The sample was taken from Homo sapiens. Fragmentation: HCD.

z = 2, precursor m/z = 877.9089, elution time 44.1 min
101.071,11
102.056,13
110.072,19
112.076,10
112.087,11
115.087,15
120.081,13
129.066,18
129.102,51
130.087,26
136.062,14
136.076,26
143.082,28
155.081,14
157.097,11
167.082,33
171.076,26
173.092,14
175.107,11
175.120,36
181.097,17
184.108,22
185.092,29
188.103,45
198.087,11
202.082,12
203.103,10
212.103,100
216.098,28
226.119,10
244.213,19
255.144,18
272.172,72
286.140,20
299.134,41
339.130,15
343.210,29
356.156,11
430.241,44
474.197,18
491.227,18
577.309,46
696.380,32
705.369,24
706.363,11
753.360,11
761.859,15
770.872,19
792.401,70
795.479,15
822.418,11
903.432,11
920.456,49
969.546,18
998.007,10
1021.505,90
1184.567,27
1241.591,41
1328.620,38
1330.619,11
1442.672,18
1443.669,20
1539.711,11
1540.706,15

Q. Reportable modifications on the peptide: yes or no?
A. None to report.

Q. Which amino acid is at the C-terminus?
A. It is arginine (R).

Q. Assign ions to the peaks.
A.
y1 +R: 175.120
y2 +P: 272.172
y3 +A: 343.210
y4 +S: 430.241
y5 +F: 577.309
y6 +Q: 705.369
y7 +S: 792.401
y8 +Q: 920.456
y9 +T: 1021.505
y10 +Y: 1184.567
y11 +G: 1241.591
y12 +S: 1328.620
y13 +N: 1442.672
y14 +P: 1539.711
b2 +NT: 216.098
y2-NH3: 255.144
y8-NH3: 903.432
y14-NH3++: 761.859
b2-H2O: 198.087
a2: 188.103
int(PN-CO): 184.108
int(NS): 202.082
int(PN): 212.103
int(PNS): 299.134
int(PNSG): 356.156
int(QSQF): 491.227
imm Q: 101.071
imm R-NH3: 112.087
imm F: 120.081
imm Y: 136.076
y13 isotope: 1443.669
y14 isotope: 1540.706

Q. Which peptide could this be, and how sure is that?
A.
- NTPNSGYTQSQFSAPR	very strong

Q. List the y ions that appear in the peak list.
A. y1, y2, y3, y4, y5, y6, y7, y8, y9, y10, y11, y12, y13 and y14.